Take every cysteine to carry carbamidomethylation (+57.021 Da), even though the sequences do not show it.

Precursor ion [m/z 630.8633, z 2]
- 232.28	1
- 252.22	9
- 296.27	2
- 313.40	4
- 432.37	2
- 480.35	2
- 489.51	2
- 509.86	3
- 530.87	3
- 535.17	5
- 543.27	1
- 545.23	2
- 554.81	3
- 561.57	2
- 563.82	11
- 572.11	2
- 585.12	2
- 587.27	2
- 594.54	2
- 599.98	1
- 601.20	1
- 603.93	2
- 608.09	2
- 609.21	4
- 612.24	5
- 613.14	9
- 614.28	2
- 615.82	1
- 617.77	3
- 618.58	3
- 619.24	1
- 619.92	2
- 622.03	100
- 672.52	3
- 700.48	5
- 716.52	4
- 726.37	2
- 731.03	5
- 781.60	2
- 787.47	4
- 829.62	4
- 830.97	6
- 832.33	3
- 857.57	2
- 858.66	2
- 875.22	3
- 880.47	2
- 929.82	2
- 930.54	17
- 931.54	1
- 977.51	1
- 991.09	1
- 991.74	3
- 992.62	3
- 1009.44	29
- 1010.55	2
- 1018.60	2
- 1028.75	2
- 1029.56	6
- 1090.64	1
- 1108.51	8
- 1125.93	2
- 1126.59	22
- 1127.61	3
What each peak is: y2+ 252.22, y10++ 563.82, p-H2O++ 622.03, y6+ 700.48, y7+ 829.62, b8+ 880.47, y8+ 930.54, y8+ M+1 931.54, b9-H2O+ 991.74, b9+ 1009.44, b9+ M+1 1010.55, y9+ 1029.56, b10+ 1108.51, y10+ 1126.59, y10+ M+1 1127.61
Proposed peptide: K[+6.0201]PVTEGYVEVK[+6.0201]
How sure: near certain, 99%
Other candidates: nothing close
Mods: a heavy SILAC label on K1 and a heavy SILAC label on K11
Formula: C45[13C]12H93N13O18
Explained intensity: 64%
Protein match: Lysyl oxidase homolog 2 (Loxl2, P58022)
Residues: 202-212
Species: Mus musculus

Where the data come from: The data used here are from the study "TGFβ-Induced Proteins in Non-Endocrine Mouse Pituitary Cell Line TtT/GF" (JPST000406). Species: Mus musculus. Digestion enzyme: trypsin. Data were collected on LTQ Orbitrap. Fragment masses are of low resolution, good to about 0.5 m/z.